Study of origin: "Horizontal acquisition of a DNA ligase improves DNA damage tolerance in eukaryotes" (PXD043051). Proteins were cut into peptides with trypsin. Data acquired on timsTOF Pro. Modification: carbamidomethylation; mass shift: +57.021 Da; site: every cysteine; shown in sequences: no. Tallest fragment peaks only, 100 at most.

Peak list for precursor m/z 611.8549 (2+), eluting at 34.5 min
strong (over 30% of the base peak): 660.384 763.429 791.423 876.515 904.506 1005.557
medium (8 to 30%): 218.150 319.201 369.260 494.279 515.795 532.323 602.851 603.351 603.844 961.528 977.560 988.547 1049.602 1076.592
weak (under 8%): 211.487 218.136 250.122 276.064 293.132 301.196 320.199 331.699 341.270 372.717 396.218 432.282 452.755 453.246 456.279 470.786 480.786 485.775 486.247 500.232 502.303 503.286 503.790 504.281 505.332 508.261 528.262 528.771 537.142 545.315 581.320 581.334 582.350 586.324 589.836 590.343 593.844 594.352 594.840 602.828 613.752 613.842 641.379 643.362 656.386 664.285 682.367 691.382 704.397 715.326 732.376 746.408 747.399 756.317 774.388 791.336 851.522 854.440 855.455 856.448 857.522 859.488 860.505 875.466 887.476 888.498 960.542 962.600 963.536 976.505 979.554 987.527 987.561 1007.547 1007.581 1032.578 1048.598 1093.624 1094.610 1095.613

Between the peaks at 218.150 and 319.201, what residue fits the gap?
The spacing of 101.051 matches threonine (T), whose residue mass is 101.048.

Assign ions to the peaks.
218.15 y2 +AK, 319.20 y3 +T, 432.28 y4 +L, 691.38 y7 +AGM, 854.44 y8 +Y, 369.26 b3 +RVL, 532.32 b4 +Y, 660.38 b6 +AG, 791.42 b7 +M, 396.22 b7(2+), 904.51 b8 +L, 452.76 b8(2+), 1005.56 b9 +T, 503.29 b9(2+), 1076.59 b10 +A, 545.32 y5-18, 1048.60 y10-18, 643.36 b6-17, 774.39 b7-17, 887.48 b8-17, 494.28 b9-18(2+), 341.27 a3, 763.43 a7, 876.52 a8, 977.56 a9, 602.85 prec-18(2+), 603.35 prec-18(2+) isotope

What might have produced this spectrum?
RVLYAGMLTAK (0.99)

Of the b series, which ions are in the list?
b3, b4, b6, b7, b8, b9 and b10.

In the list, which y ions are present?
y2, y3, y4, y7 and y8.

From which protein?
Elongation factor 2 (XAT740_LOCUS59250, A0A816GID8, Adineta ricciae), residues 298 to 308; number of other genes with the same peptide: 16.

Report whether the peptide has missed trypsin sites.
Yes: after R1 (1 in all).